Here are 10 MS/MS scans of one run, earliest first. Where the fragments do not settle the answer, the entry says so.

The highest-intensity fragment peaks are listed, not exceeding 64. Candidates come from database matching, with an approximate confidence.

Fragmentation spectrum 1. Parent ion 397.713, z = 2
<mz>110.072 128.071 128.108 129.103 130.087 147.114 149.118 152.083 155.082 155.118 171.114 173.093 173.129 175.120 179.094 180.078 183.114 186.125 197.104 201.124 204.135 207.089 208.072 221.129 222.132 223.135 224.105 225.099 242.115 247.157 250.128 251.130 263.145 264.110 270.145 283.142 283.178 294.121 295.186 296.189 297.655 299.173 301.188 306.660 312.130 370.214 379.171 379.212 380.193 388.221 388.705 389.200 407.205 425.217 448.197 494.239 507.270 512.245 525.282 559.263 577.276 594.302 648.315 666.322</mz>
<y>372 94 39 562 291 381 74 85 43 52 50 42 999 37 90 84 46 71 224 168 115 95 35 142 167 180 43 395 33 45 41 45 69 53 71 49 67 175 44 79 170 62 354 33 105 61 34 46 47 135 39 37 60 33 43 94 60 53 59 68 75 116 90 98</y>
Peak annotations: {"y1+ +K": 147.11, "y2+ +G": 204.14, "y3+ +P": 301.19, "y4+ +S": 388.22, "y5+ +H": 525.28, "y5++": 263.15, "y6+ +S[-18.0106]": 594.30, "y6++": 297.66, "b2+ +SL": 201.12, "b3+ +S[-18.0106]": 270.15, "b4+ +H": 407.21, "b5+ +S": 494.24, "b7+ +PG": 648.32, "y1-H2O+": 129.10, "y1-NH3+": 130.09, "y2-H2O+": 186.13, "y3-H2O+": 283.18, "y4-H2O+": 370.21, "y5-H2O+": 507.27, "y6-NH3+": 577.28, "b2-H2O+": 183.11, "a2+": 173.13, "a4+": 379.21, "precursor-H2O++": 388.71, "precursor-NH3++": 389.20, "internal PG": 155.08, "internal S[-18.0106]H-CO": 179.09, "internal HS-CO": 197.10, "internal S[-18.0106]H": 207.09, "internal SPG-H2O": 224.11, "internal HS": 225.10, "internal SPG": 242.12, "internal S[-18.0106]HS": 294.12, "Imm-H": 110.07}
Call: SLS[-18.0106]HSPGK
Confidence in the match: good, 90%
Bonds covered: 6 of 7; Neutral mass: 793.411 Da; Residues the ladder does not order: S1-L2

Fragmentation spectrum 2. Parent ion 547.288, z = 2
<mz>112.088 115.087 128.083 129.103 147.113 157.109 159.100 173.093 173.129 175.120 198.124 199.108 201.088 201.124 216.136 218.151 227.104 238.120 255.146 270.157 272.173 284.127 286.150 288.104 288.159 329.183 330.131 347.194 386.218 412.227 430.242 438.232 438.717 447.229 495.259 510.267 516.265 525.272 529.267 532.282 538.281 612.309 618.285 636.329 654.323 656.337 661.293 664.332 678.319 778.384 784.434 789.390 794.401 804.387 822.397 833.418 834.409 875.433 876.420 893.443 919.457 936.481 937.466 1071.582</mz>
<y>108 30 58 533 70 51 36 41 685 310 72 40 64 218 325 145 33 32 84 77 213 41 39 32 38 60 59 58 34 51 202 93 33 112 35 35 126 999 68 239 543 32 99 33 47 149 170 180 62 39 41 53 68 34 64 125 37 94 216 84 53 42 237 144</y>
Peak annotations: {"y1+ +R": 175.12, "y2+ +P": 272.17, "y4+ +GT": 430.24, "y6+ +PE[+21.9819]": 678.32, "y8+ +SK": 893.44, "y8++": 447.23, "b2+ +SI": 201.12, "b3+ +S": 288.16, "b6+ +KPE[+21.9819]": 664.33, "b8+ +GT": 822.40, "b9+ +P": 919.46, "y1-H2O+": 157.11, "y2-NH3+": 255.15, "y4-H2O+": 412.23, "y6-NH3+": 661.29, "y7-NH3+": 789.39, "y8-H2O+": 875.43, "y8-NH3+": 876.42, "y8-NH3++": 438.72, "y9-NH3++": 495.26, "b8-H2O+": 804.39, "a2+": 173.13, "a8+": 794.40, "precursor-H2O++": 538.28, "internal SK-H2O": 198.12, "internal TP": 199.11, "internal SK": 216.14, "Imm-R-NH3": 112.09}
Call: SISKPEGTPR plus a sodium ion in place of a proton (+21.982 Da), site not determined
Confidence in the match: good, 90%
Neutral mass: 1092.561 Da

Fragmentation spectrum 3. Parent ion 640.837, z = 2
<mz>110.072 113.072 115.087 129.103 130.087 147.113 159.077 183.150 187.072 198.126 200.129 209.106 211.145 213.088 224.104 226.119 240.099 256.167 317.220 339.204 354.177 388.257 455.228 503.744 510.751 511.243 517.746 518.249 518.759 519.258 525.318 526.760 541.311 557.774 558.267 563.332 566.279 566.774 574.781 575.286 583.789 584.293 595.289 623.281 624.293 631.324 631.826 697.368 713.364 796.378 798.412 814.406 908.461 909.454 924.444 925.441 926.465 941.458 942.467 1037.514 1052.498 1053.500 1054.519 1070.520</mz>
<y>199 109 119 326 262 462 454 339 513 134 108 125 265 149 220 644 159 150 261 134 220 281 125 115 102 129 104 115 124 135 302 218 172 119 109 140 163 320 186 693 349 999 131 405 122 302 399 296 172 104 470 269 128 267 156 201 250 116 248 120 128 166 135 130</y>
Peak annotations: {"y1+ +K": 147.11, "y3+ +GI": 317.22, "y4+ +A": 388.26, "y5+ +H[+15.9949]": 541.31, "y7+ +GD": 713.36, "y8+ +T": 814.41, "y9+ +Q": 942.47, "y10+ +Q": 1070.52, "y11++ +P": 584.29, "b2+ +LP": 211.15, "b3+ +Q": 339.20, "b10++": 511.24, "y1-H2O+": 129.10, "y1-NH3+": 130.09, "y9-NH3+": 925.44, "y10-NH3+": 1053.50, "y10-H2O++": 526.76, "y11-H2O++": 575.29, "a2+": 183.15, "precursor-H2O++": 631.83, "internal TG": 159.08, "internal PQ-CO": 198.13, "internal PQ": 226.12, "internal PQQ": 354.18, "internal PQQT": 455.23, "Imm-H": 110.07}
Call: LPQQTGDH[+15.9949]AGIK
Confidence in the match: fair, 65%
Neutral mass: 1279.659 Da

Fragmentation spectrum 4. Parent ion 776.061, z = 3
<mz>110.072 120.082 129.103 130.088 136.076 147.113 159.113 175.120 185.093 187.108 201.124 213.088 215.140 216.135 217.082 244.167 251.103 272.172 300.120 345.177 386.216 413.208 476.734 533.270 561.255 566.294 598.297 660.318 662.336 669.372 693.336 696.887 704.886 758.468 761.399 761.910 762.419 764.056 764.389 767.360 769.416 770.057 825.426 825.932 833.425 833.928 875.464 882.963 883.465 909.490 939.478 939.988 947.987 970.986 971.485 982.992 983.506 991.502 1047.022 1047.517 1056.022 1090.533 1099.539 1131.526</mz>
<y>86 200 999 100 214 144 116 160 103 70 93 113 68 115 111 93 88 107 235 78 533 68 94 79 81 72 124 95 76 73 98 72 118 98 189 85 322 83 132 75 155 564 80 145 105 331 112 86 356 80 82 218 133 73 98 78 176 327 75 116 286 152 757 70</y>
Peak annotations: no assignments
Call: none found
Neutral mass: 2325.161 Da

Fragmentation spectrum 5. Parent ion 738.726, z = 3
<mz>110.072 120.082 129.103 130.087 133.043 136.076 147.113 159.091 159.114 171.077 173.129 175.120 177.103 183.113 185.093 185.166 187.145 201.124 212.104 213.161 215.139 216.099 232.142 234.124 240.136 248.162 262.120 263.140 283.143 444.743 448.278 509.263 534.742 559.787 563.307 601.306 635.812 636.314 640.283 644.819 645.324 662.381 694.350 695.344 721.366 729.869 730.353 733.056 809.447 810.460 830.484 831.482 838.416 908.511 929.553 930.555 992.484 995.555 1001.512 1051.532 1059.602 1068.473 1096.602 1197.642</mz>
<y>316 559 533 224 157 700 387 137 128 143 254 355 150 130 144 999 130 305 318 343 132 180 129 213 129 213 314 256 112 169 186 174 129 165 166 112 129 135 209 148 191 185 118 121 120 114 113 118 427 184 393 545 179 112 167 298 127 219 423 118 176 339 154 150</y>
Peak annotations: no assignments
Call: no reliable match
Neutral mass: 2213.156 Da

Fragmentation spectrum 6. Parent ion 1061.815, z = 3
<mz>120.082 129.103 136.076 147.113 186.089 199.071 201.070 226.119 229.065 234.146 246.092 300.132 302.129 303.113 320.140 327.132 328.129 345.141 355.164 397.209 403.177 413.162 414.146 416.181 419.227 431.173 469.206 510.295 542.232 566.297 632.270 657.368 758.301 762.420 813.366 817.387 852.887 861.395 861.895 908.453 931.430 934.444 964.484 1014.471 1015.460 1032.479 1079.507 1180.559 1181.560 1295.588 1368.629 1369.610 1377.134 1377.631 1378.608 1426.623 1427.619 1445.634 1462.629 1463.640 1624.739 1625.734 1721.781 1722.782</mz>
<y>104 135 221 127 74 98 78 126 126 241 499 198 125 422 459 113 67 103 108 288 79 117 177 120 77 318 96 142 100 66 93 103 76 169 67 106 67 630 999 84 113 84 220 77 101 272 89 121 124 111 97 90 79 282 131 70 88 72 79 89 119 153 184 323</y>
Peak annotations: {"y1+ +K": 147.11, "y2+ +S": 234.15, "y3+ +Y": 397.21, "y4+ +L": 510.30, "y5+ +F": 657.37, "y8+ +GSY": 964.48, "y9+ +D": 1079.51, "y10+ +T": 1180.56, "y11+ +D": 1295.59, "y12+ +M": 1426.62, "y14+ +PT": 1624.74, "y15+ +P": 1721.78, "y15++": 861.40, "y23++": 1377.13, "b2+ +MN": 246.09, "b3+ +G": 303.11, "b4+ +Q": 431.17, "b12+": 1462.63, "y1-H2O+": 129.10, "y15-NH3++": 852.89, "y23-NH3++": 1368.63, "b2-NH3+": 229.07, "b4-H2O+": 413.16, "b4-NH3+": 414.15, "b12-NH3+": 1445.63, "a4+": 403.18, "internal GQ": 186.09, "internal QP": 226.12, "internal NGQ": 300.13, "internal PQE": 355.16, "internal PQEN": 469.21, "internal PPTMD": 542.23, "internal PQENY": 632.27, "internal PQENYK[+57.0215]": 817.39, "Imm-F": 120.08, "Imm-Y": 136.08, "y15++ M+1": 861.90, "y10+ M+1": 1181.56, "y12+ M+1": 1427.62, "b12+ M+1": 1463.64, "y14+ M+1": 1625.73, "y15+ M+1": 1722.78}
Call: MNGQPQENYK[+57.0215]NTPPTMDTDGSYFLYSK
Confidence in the match: tentative, 60%
Runners-up: MNGQPQE[+57.0215]NYKNTPPTMDTDGSYFLYSK - speculative, 10%
Neutral mass: 3182.423 Da

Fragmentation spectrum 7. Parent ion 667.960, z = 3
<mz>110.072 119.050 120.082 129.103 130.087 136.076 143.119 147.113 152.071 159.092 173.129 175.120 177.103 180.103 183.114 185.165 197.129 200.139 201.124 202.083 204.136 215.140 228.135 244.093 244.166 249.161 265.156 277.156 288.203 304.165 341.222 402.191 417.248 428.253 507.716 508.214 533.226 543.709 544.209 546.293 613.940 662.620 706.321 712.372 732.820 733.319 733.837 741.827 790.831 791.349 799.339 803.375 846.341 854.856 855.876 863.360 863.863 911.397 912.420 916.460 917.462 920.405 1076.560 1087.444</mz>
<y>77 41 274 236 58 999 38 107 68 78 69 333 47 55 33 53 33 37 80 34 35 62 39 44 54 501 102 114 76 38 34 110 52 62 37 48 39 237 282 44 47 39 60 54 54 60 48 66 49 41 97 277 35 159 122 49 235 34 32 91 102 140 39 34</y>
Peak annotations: {"y1+ +R": 175.12, "y2+ +E": 304.17, "y3+ +I": 417.25, "y4+ +E": 546.29, "y5+ +C[+57.0215]": 706.32, "y6+ +P": 803.38, "y6++": 402.19, "y7+ +L": 916.46, "y14++": 863.36, "b2+ +YL": 277.16, "y15-NH3++": 911.40, "a2+": 249.16, "internal QV-CO": 200.14, "internal QV": 228.14, "internal DQ": 244.09, "Imm-Y": 136.08, "y7+ M+1": 917.46}
Call: YLEDQVNADLPC[+57.0215]EIER and a calcium ion in place of two protons (+37.947 Da), position not fixed by the fragments
Confidence in the match: good, 90%
From protein: Phosphoenolpyruvate carboxykinase, cytosolic [GTP] (PCK1, P35558); Protein positions: 595-610; Neutral mass: 2000.858 Da

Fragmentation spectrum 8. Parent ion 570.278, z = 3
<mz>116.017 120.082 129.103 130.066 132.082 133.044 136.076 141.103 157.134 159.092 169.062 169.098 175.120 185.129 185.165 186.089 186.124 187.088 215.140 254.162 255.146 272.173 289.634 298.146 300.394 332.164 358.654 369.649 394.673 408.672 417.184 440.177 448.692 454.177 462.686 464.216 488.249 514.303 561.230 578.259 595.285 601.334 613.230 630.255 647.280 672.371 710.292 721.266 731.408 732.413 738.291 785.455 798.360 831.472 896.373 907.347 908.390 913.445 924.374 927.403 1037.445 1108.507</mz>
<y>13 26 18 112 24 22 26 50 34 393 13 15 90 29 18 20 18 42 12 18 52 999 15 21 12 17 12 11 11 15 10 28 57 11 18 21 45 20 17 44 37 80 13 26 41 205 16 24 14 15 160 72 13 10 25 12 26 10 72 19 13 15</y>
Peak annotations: {"y1+ +R": 175.12, "y2+ +P": 272.17, "y4+ +TD": 488.25, "y5+ +L": 601.33, "y6+ +A": 672.37, "y7+ +L": 785.46, "b1+ +[+57.0215]-K": 186.12, "b3+ +YD": 464.22, "b4+ +N": 578.26, "b4++": 289.63, "b5+ +C[+57.0215]": 738.29, "b5++": 369.65, "b6+ +W": 924.37, "b6++": 462.69, "y2-H2O+": 254.16, "y2-NH3+": 255.15, "b2-NH3+": 332.16, "b4-NH3+": 561.23, "b5-NH3+": 721.27, "b6-NH3+": 907.35, "b6-NH3++": 454.18, "a5+": 710.29, "a6+": 896.37, "internal LA-CO": 157.13, "internal LA": 185.13, "internal LT": 215.14, "Imm-C(cam)": 133.04, "Imm-Y": 136.08, "Imm-W": 159.09}
Call: [+57.0215]-KYDNC[+57.0215]WLALTDPR
Confidence in the match: tentative, 40%
Runners-up: K[+57.0215]YDNC[+57.0215]WLALTDPR - speculative, 35%
Neutral mass: 1707.812 Da

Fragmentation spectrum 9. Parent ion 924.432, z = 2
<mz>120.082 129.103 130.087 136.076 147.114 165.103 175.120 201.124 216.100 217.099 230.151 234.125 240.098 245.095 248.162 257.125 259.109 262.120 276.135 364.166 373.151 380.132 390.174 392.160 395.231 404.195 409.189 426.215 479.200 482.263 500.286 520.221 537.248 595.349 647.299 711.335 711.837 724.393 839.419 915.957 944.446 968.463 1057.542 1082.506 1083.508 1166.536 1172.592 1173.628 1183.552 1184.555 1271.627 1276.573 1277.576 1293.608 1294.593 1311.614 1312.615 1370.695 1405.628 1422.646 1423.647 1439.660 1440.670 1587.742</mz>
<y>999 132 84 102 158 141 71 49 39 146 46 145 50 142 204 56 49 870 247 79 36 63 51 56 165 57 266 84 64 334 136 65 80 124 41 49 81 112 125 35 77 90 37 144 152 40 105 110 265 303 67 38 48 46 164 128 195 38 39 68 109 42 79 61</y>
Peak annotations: no assignments
Call: no peptide assigned
Neutral mass: 1846.849 Da

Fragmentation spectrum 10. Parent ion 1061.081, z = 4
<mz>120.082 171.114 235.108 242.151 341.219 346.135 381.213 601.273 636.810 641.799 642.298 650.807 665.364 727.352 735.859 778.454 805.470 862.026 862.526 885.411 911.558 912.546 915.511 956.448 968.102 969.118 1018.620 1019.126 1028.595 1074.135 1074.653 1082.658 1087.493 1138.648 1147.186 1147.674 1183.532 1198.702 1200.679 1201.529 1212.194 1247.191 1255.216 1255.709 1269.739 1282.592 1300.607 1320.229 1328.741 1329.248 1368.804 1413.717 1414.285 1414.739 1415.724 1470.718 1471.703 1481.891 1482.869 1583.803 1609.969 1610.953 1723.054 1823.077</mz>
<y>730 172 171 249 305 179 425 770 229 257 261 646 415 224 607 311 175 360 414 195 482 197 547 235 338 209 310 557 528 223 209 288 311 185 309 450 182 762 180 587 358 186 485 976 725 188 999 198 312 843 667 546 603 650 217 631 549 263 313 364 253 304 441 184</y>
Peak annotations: {"y3+ +SFK": 381.21, "y6+ +GNI": 665.36, "y7+ +L": 778.45, "y8+ +H": 915.51, "y9+ +L": 1028.60, "y11+ +GI": 1198.70, "y12+ +A": 1269.74, "y13+ +V": 1368.80, "y14+ +I": 1481.89, "y15+ +Q": 1609.97, "y15++": 805.47, "y16+ +L": 1723.05, "y16++": 862.03, "y17++ +V": 911.56, "y18++ +L": 968.10, "y19++ +T": 1018.62, "y20++ +Q": 1082.66, "y21++ +E": 1147.19, "y23++ +AE": 1247.19, "b7+": 885.41, "b8+ +A": 956.45, "y20-NH3++": 1074.14, "y21-NH3++": 1138.65, "internal AGI": 242.15, "internal VLQ": 341.22, "Imm-F": 120.08, "y16++ M+1": 862.53, "y19++ M+1": 1019.13}
Call: EFQETLHAM[+15.9949]NVIGIFAEEQTLVLQIVAGILHLGNISFK at M+2
Confidence in the match: good, 90%
Runners-up: EFQETLHAM[+15.9949]N[+0.9840]VIGIFAEEQTLVLQIVAGILHLGNISFK at M+1 - speculative, 5%
Bonds covered: 19 of 37; From protein: Unconventional myosin-Ie (MYO1E, Q12965); Protein positions: 254-291; Neutral mass: 4240.295 Da (M+2 peak); Residues the ladder does not order: E1-H7, M9-F15, A16-E17, G28-I29, G33-I35, S36-K38

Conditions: Source species: Homo sapiens. Cleaved with trypsin. Measured on Q Exactive (HCD).